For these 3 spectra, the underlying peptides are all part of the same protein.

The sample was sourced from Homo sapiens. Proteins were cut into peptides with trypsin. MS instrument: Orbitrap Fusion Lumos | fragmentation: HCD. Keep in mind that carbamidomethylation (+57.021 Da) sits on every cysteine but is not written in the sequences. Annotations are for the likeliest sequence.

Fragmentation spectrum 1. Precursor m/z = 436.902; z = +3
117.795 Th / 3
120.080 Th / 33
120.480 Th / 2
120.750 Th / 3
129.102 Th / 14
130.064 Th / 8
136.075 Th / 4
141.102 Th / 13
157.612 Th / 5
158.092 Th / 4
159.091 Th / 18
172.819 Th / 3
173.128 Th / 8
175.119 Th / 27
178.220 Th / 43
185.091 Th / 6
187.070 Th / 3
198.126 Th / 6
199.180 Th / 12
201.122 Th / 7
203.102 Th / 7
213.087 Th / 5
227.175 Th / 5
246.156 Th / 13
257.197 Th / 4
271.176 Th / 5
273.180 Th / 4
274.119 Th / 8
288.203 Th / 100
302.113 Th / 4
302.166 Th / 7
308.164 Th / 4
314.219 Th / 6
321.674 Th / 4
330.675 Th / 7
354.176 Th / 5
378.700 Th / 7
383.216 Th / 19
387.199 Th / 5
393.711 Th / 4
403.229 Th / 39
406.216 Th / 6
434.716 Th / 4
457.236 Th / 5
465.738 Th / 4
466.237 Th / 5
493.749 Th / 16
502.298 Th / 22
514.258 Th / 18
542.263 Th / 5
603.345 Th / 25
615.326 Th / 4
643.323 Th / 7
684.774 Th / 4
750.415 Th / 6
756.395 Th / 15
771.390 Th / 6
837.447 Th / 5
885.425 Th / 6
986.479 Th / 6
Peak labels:
- 175.119: y1 +R
- 288.203: y2 +I
- 403.229: y3 +D
- 502.298: y4 +V
- 603.345: y5 +T
- 750.415: y6 +F
- 837.447: y7 +S
- 158.092: y1-17
- 271.176: y2-17
- 213.087: b2-17
- 173.128: int TV-28
- 201.122: int TV
- 120.080: imm. F
Sequence: QTK[GG]SFTVDIR - 99%

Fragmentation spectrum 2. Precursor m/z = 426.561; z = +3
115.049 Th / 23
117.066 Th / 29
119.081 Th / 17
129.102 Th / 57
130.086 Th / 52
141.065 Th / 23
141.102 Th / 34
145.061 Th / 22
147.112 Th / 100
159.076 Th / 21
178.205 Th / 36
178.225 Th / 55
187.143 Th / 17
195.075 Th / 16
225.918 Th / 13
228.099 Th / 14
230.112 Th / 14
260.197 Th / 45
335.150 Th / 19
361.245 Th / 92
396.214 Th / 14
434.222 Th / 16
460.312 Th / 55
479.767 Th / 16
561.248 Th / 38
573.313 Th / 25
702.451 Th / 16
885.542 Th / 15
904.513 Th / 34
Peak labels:
- 147.112: y1 +K
- 260.197: y2 +L
- 361.245: y3 +T
- 460.312: y4 +V
- 702.451: y5 +K[GG]
- 904.513: y7 +SD
- 145.061: b2 +SG
- 129.102: y1-18
- 130.086: y1-17
- 228.099: b3-18
- 117.066: a2
- 141.065: int GT-18
- 159.076: int GT
- 230.112: int TQ
Sequence: SGTQSDK[GG]VTLK - 99%

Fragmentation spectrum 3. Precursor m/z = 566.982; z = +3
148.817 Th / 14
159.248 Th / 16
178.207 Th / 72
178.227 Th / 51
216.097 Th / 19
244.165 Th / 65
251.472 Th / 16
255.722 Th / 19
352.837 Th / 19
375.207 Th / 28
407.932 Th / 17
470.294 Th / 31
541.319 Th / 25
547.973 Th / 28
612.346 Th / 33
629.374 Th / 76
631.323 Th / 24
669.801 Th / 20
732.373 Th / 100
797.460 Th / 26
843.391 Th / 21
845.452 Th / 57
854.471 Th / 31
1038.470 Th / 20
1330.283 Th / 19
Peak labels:
- 244.165: y2 +PK
- 375.207: y3 +M
- 631.323: y5 +QQ
- 732.373: y6 +T
- 845.452: y7 +I
- 541.319: b5
- 612.346: b6 +A
- 854.471: b7 +K[GG]
Sequence: KGQNLAK[GG]ITQQMPK - 99%

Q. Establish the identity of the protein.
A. Vigilin (HDLBP, Q00341).

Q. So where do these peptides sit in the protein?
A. KGQNLAKITQQMPK (383-396), QTKSFTVDIR (724-733), SGTQSDKVTLK (840-850).

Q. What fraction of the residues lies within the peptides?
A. Residues covered: 35; residues in the protein: 1268; coverage: 3%.